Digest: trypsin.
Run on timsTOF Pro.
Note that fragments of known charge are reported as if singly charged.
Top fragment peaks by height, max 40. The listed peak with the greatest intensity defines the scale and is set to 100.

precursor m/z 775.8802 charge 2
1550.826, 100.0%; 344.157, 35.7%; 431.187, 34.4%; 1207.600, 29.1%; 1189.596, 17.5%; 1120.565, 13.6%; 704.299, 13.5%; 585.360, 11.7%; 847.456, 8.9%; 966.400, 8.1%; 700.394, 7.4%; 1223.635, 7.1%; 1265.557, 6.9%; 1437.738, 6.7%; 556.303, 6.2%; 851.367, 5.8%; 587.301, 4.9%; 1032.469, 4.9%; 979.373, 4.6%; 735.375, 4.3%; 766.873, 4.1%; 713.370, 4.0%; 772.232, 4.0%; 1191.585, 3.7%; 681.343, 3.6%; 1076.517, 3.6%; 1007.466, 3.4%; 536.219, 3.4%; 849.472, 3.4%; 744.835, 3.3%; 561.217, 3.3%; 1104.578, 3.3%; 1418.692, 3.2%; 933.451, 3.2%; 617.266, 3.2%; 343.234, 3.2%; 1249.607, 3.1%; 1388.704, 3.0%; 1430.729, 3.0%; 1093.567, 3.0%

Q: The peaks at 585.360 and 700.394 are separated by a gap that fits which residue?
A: The two peaks differ by 115.034; this matches aspartate (D), residue mass 115.027.

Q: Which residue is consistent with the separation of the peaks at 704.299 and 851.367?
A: The gap amounts to 147.068; the matching residue is phenylalanine (F) at residue mass 147.068.

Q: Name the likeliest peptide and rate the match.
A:
* ISGIK[hydroxyisobutyryl]DFSWSPGGN (strong, 90%)

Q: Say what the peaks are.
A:
344.157  y4
431.187  y5
585.360  b5
617.266  y6
681.343  b12(2+)
700.394  b6
704.299  y7
766.873  precursor-18(2+)
847.456  b7
851.367  y8
966.400  y9
1120.565  b9
1189.596  b10-18
1207.600  b10
1418.692  b13

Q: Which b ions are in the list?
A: b5, b6, b7, b9, b10, b12 and b13.

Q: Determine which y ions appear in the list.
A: y4, y5, y6, y7, y8 and y9.

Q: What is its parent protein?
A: Eukaryotic translation initiation factor 3 subunit B (Eif3b, Q8JZQ9), residues 453 to 466.